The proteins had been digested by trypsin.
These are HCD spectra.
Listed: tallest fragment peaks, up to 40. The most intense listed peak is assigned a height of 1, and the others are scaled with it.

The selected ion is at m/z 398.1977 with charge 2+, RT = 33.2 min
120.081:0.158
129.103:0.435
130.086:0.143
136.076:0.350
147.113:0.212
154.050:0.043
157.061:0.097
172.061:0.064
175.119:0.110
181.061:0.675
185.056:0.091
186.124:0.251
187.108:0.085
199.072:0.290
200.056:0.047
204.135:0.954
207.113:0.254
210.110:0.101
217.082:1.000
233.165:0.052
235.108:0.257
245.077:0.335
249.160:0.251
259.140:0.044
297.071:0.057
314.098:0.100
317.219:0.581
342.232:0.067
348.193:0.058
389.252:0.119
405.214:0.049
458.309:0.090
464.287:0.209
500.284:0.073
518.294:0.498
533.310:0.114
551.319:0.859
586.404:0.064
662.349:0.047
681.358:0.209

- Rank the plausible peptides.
  DESFLGK
Match probability: 99%

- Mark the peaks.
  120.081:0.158 [F immonium]
129.103:0.435 [y(1)-H2O]
130.086:0.143 [y(1)-NH3]
136.076:0.350 [none]
147.113:0.212 [y(1)]
154.050:0.043 [none]
157.061:0.097 [none]
172.061:0.064 [none]
175.119:0.110 [none]
181.061:0.675 [none]
185.056:0.091 [none]
186.124:0.251 [y(2)-H2O]
187.108:0.085 [y(2)-NH3]
199.072:0.290 [none]
200.056:0.047 [none]
204.135:0.954 [y(2)]
207.113:0.254 [internal SF-CO]
210.110:0.101 [none]
217.082:1.000 [a(2)]
233.165:0.052 [none]
235.108:0.257 [internal SF]
245.077:0.335 [b(2)]
249.160:0.251 [none]
259.140:0.044 [none]
297.071:0.057 [none]
314.098:0.100 [b(3)-H2O]
317.219:0.581 [y(3)]
342.232:0.067 [none]
348.193:0.058 [internal SFL]
389.252:0.119 [none]
405.214:0.049 [internal SFLG]
458.309:0.090 [none]
464.287:0.209 [y(4)]
500.284:0.073 [none]
518.294:0.498 [none]
533.310:0.114 [y(5)-H2O]
551.319:0.859 [y(5)]
586.404:0.064 [none]
662.349:0.047 [y(6)-H2O]
681.358:0.209 [none]

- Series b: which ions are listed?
  b2.

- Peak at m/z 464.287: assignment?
  m/z 464.287 is identified as y(4), representing the last 4 residues (FLGK), charge 1+.